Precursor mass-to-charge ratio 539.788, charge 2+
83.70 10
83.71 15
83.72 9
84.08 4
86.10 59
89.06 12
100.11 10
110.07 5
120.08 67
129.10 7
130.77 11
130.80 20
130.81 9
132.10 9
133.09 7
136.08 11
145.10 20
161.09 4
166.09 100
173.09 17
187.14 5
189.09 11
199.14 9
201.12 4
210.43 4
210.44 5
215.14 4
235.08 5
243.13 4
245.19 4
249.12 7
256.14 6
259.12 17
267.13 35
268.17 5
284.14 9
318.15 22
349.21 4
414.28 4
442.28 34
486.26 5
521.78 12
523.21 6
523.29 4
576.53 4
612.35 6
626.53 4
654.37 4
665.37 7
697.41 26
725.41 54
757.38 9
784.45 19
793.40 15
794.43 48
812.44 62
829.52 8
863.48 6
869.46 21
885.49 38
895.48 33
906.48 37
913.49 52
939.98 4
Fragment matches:
- 166.09: y1 +F
- 267.13: y2 +T
- 793.40: y6
- 906.48: y7 +I
- 173.09: b2 +AT
- 442.28: b4 +IR
- 725.41: b6 +PW
- 812.44: b7 +S
- 913.49: b8 +T
- 249.12: y2-H2O
- 268.17: b3-H2O
- 794.43: b7-H2O
- 895.48: b8-H2O
- 145.10: a2
- 414.28: a4
- 697.41: a6
- 784.45: a7
- 885.49: a8
- 161.09: internal ST-CO
- 187.14: internal TI-CO
- 189.09: internal ST
- 215.14: internal TI
- 256.14: internal PW-CO
- 284.14: internal PW
- 86.10: immonium L/I
- 120.08: immonium F
Assignment: ATIRPWSTF - almost certain, 99%
Modifications: none | Chemical formula: C51H75N13O13 | Share of listed intensity explained: 71% | Bonds covered: 6 of 8 | Protein's organism: Homo sapiens | Measured neutral mass: 1077.561 Da

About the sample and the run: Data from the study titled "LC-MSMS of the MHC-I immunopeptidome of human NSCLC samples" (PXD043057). The sample analysed here came from Homo sapiens. The sample: material: lung tumor tissue; clinical group: non-small cell lung carcinoma; extract: MHC class I immunoprecipitation (W6/32), eluted peptides. Proteolytic digestion was not part of the sample preparation. Instrument: orbitrap.